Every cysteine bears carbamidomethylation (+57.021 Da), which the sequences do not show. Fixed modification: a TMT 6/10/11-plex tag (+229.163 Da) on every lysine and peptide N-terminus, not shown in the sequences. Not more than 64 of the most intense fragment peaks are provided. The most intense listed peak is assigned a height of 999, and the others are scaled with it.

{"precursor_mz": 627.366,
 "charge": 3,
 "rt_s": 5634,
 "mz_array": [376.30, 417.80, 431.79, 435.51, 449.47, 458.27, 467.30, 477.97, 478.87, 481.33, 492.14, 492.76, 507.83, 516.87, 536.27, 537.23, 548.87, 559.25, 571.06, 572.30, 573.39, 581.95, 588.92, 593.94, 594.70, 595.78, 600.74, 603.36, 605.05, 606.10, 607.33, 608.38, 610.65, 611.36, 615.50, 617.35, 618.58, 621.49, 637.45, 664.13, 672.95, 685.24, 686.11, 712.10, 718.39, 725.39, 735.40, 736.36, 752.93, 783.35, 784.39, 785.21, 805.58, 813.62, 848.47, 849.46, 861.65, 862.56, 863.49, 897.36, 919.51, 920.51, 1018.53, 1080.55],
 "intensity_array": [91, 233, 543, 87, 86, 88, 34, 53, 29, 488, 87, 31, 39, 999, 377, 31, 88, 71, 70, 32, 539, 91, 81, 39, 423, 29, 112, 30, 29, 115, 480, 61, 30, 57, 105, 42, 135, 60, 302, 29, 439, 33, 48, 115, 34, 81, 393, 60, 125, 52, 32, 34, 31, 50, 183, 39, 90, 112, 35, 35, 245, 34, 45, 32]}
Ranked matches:
#1 LDLPGHVALQACK: 99%
Mods: only the fixed ones | Molecular formula: C78[13C]8H144N20[15N]2O22S | Calculated monoisotopic mass: 1879.0755 Da
Annotation: 516.87 = b8²⁺, 431.79 = b6²⁺, 573.39 = b9²⁺, 481.33 = b7²⁺, 607.33 = y3, 672.95 = b11²⁺, 735.40 = y4, 536.27 = y2, 637.45 = b10²⁺, 919.51 = y6, 848.47 = y5, 752.93 = b12²⁺, 712.10 = y11²⁺, 862.56 = b6, 376.30 = y1, 458.27 = b2, 725.39 = b5, 608.38 = y3 M+1, 736.36 = y4 M+1, 1018.53 = y7, 849.46 = y5 M+1, 863.49 = b6 M+1, 718.39 = y4-NH3, 920.51 = y6 M+1, 537.23 = y2 M+1

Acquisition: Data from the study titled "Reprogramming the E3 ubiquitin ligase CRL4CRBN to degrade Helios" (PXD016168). organism=Homo sapiens. Experimental condition: run type: fraction series; strain: Jurkat; material: cells; health: T-cell acute lymphoblastic leukemia cell line; time: 4 hours; tmt channels: vehicle (DMSO) x3, ALV1 1 µM, ALV2 1 µM; fraction: 6. Digestion was done with trypsin. Which instrument and fragmentation? Orbitrap Fusion Lumos and CID. Fragment tolerance: 0.5 m/z.